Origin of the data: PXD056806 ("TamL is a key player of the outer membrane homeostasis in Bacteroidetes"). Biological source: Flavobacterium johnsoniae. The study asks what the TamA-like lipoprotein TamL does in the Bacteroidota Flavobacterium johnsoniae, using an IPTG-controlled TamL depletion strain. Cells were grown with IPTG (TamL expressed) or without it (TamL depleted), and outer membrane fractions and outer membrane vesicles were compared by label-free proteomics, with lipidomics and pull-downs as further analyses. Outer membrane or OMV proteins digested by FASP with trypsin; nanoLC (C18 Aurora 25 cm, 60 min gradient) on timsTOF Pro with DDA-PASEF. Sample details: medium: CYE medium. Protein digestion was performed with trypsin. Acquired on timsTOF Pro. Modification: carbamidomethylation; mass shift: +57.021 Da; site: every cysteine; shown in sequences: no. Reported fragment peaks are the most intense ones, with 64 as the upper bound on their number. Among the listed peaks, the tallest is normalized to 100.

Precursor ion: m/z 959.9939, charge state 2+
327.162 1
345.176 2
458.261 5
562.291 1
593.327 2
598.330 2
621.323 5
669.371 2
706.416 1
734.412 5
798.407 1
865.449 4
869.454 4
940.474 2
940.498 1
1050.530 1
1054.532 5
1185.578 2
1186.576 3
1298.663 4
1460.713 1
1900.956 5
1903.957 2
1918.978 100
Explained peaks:
mz,ion
598.330,y4
669.371,y5 +A
798.407,y6 +E
869.454,y7 +A
940.498,y8 +A
1054.532,y9 +N
1185.578,y10 +M
1298.663,y11 +L
345.176,b3 +SKE
458.261,b4 +I
621.323,b5 +Y
734.412,b6 +L
865.449,b7 +M
1050.530,b9 +NA
327.162,b3-18
593.327,a5
706.416,a6
1918.978,precursor
1186.576,y10 isotope
Putative IDs:
- SKEIYLMNAAEAYFLR	near certain
Theoretical neutral mass: 1917.9659 Da; Mass error: +3.8 ppm; Bond coverage: 10 of 15; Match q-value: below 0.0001; Protein match: Susd and RagB outer membrane lipoprotein (SAMN05444388_10227, A0A1M5IBB6); Protein positions: 342-357